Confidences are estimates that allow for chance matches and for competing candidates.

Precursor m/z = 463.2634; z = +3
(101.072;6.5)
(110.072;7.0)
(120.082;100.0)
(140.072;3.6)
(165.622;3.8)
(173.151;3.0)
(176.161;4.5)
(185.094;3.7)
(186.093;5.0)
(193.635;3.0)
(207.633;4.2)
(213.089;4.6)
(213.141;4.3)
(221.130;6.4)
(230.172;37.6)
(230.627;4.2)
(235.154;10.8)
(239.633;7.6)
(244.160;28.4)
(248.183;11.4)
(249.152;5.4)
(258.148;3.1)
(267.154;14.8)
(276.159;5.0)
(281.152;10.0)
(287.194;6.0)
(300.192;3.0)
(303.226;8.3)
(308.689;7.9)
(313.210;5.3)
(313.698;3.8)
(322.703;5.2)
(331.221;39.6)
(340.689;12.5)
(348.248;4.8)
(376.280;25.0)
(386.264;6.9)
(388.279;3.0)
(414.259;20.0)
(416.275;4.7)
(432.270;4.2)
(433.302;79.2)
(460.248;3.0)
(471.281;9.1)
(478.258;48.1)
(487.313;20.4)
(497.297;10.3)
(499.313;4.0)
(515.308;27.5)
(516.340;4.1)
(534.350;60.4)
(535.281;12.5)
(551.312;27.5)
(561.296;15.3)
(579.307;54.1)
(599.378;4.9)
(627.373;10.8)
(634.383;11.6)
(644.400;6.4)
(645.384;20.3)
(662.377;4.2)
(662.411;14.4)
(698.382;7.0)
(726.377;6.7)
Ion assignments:
120.082 Imm-F
433.302 y2
534.350 y3
579.307 b3
478.258 b2
331.221 b1
230.172 intact tag
515.308 b3-CH4SO
551.312 a3
376.280 y1
645.384 y4-NH3
414.259 b2-CH4SO
561.296 b3-H2O
662.411 y4
303.226 a1
698.382 a4
726.377 b4
101.072 Imm-Q
644.400 y4-H2O
322.703 y4-H2O^2
416.275 y2-NH3
662.377 b4-CH4SO
516.340 y3-H2O
460.248 b2-H2O
Peptide call: [+229.1629]-TM[+15.9949]TFQTGK[+229.1629] 99%
Modified residues: a TMT 6/10/11-plex tag on the N-terminus, oxidation on M2 and a TMT 6/10/11-plex tag on K8 | Elemental formula: C55[13C]8H104N12[15N]2O18S | Backbone bonds with an ion: 7 of 7 | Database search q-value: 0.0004 | From protein: Polyribonucleotide nucleotidyltransferase (pnp, B8FR00) | Protein positions: 16-23 | Taxon: Desulfitobacterium hafniense | Neutral mass: 1386.768 Da | Order not shown by the fragments: none

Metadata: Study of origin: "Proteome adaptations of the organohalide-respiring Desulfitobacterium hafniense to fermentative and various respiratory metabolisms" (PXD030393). The sample under study is from Desulfitobacterium hafniense DCB-2. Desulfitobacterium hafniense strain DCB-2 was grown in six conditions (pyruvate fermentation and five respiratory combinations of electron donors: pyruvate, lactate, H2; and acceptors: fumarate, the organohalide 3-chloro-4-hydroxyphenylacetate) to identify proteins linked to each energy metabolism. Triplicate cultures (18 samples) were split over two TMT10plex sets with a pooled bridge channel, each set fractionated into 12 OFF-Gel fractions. For digestion, trypsin was used. Acquisition details: instrument Orbitrap Fusion Lumos, fragmentation HCD.